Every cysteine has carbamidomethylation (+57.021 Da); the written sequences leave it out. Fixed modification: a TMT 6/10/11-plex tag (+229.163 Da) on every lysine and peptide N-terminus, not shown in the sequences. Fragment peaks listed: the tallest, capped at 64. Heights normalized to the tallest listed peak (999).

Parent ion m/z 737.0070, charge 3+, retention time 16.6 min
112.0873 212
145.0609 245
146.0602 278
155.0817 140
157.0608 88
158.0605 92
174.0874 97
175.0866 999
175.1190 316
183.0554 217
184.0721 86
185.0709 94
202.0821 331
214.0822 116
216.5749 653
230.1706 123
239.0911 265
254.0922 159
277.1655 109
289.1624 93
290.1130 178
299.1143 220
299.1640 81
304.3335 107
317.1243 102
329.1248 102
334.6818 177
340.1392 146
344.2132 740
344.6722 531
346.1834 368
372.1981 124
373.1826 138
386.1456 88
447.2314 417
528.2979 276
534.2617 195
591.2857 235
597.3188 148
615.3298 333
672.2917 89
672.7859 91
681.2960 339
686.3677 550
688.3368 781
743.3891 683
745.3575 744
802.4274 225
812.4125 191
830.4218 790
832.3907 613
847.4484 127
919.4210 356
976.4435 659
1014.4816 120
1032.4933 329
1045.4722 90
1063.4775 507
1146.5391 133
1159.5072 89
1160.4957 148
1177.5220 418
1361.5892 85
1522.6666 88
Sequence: NPSSAGSW[Oxidation]NSGSSGPGSTGNR
Estimated probability: 90%
PTMs: oxidation on W8
Molecular formula: C85[13C]4H138N29[15N]O36
Precursor error: -0.1 ppm
Share of listed intensity explained: 74%
Bonds covered: 19 of 20
Source protein: Fibrinogen alpha chain (FGA, P02671)
Position in protein: 288-308
Observed mass: 2207.999 Da
Residues the ladder does not order: P2-S3
Explained peaks:
ion	m/z
y1	175.1190
y2	289.1624
y3	346.1834
y4	447.2314
y5	534.2617
y6	591.2857
y7	688.3368
y7++	344.6722
y8	745.3575
y8++	373.1826
y9	832.3907
y10	919.4210
y11	976.4435
y12	1063.4775
y13	1177.5220
b1	344.2132
b3	528.2979
b4	615.3298
b5	686.3677
b6	743.3891
b7	830.4218
b8	1032.4933
b9	1146.5391
y12-H2O	1045.4722
y13-H2O	1159.5072
y13-NH3	1160.4957
y14-H2O	1361.5892
y14-H2O++	681.2960
b4-H2O	597.3188
b7-H2O	812.4125
b8-H2O	1014.4816
a7	802.4274
int GS	145.0609
int GP	155.0817
int NS-CO	174.0874
int NS-H2O	184.0721
int NS	202.0821
int SW[Oxidation]	290.1130
int W[Oxidation]N	317.1243
R-NH3 immonium	112.0873
whole tag	230.1706

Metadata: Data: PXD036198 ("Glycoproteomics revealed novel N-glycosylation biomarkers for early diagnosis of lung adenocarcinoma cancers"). The sample derives from Homo sapiens. Conditions of this sample: material: blood plasma; extract: HILIC-enriched N-glycopeptides, deglycosylated with PNGase F; mixed groups: stage I lung adenocarcinoma and healthy controls. The protease used was trypsin. Measured on Q Exactive HF (HCD).